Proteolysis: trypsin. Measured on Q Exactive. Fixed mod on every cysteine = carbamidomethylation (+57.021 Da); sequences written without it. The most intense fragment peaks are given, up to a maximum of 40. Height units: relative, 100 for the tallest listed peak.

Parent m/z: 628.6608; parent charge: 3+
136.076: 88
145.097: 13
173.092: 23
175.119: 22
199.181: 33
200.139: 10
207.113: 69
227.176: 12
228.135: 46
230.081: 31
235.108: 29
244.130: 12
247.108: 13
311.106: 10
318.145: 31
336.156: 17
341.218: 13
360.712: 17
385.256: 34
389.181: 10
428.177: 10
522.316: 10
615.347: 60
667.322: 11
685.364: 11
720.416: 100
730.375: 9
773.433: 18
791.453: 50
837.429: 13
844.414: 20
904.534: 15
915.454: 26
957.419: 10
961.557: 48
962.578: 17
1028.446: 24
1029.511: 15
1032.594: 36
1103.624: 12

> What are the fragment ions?
- y1, 175.119
- y3, 385.256
- y4, 522.316
- y6, 720.416
- y6^2, 360.712
- y7, 791.453
- y8, 904.534
- y9, 961.557
- y10, 1032.594
- y11, 1103.624
- b2, 235.108
- b3, 336.156
- b3-H2O, 318.145
- b4-H2O, 389.181
- a2, 207.113
- internal TA-CO, 145.097
- internal TA, 173.092
- internal TAA, 244.130
- imm(Y), 136.076

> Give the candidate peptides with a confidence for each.
AYTAATDSAAGLAPTHPIR, 99%

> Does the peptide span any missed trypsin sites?
No site was missed.

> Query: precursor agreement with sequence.
The theoretical m/z is 628.6585, which gives an error of +3.6 ppm.

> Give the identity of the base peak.
That peak, m/z 720.416, is y6: the last 6 residues (PTHPIR), charge 1+.

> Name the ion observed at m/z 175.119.
The ion y1 gives the peak at m/z 175.119; it corresponds to the last residue (R), charge 1+.